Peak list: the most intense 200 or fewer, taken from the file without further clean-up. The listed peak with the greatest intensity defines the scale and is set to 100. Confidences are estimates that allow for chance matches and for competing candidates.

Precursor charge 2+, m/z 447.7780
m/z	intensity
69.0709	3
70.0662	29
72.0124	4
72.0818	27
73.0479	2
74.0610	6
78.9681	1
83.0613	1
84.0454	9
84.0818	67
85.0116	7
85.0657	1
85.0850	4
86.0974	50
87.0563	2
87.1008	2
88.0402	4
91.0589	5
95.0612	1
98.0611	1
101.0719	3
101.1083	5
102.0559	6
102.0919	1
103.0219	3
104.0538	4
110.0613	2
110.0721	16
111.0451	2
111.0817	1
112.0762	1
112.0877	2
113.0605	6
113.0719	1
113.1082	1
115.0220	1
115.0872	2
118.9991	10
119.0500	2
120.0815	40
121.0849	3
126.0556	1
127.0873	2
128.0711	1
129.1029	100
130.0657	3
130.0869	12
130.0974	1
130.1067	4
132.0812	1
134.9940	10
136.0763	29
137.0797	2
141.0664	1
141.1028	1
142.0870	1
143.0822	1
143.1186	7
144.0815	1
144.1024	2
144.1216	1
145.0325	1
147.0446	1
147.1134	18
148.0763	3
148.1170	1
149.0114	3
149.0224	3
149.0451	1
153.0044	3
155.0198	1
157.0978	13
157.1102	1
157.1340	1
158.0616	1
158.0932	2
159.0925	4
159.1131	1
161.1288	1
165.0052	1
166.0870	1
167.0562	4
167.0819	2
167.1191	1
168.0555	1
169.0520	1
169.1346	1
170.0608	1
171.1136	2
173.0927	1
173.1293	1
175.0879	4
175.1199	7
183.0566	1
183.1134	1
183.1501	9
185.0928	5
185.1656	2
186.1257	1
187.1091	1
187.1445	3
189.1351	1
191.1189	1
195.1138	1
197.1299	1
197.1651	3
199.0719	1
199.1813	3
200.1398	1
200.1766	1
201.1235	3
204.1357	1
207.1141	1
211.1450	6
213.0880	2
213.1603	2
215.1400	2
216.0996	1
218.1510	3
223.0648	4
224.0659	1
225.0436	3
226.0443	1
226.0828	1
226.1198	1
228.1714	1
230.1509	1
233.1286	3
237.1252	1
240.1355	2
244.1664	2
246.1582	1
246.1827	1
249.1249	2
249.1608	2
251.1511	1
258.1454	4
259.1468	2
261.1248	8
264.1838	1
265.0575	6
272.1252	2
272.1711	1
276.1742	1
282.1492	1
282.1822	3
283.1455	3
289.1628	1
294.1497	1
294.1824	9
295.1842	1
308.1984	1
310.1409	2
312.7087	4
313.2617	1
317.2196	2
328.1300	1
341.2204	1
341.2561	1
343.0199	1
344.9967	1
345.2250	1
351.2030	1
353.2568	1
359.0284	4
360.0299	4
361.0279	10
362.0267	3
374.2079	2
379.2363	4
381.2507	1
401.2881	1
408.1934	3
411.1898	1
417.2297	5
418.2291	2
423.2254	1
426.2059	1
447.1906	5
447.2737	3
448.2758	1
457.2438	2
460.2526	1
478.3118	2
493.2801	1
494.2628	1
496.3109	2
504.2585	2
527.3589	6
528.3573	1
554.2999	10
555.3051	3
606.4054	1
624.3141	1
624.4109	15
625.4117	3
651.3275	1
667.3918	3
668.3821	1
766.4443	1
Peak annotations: {"147.11": "y1", "294.18": "y2", "457.24": "y3", "554.30": "y4", "228.17": "b2", "341.26": "b3", "129.10": "y1-H2O", "130.09": "y1-NH3", "276.17": "y2-H2O", "211.15": "b2-NH3", "101.11": "a1", "200.18": "a2", "313.26": "a3", "374.21": "int. LPY", "408.19": "int. PYF", "70.07": "immonium P", "72.08": "immonium V", "84.08": "immonium K-NH3", "86.10": "immonium L/I", "120.08": "immonium F", "136.08": "immonium Y", "85.09": "immonium K-NH3 M+1", "87.10": "immonium L/I M+1", "121.08": "immonium F M+1", "137.08": "immonium Y M+1", "148.12": "y1 M+1", "295.18": "y2 M+1", "555.31": "y4 M+1"}
Best match: KVLPYFK
Assignment confidence: 99%
PTMs: none | Calculated mass: 893.5375 Da | Mass error: +4.4 ppm | Explained intensity: 50% | Bond coverage: 5 of 6 | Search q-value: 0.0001 | Neutral mass: 893.541 Da
Looks chimeric with: GVDPPLAVK [z=2] - b2 157.10, y2 246.18, b3 272.13, y3 317.22, y5 527.36, y6 624.41

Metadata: The study's record names Candidatus Kuenenia stuttgartensis and Candidatus Brocadia sapporoensis. The sample: material: enrichment culture biomass. The protease here was trypsin. Fragmentation by HCD; spectra measured on Q Exactive.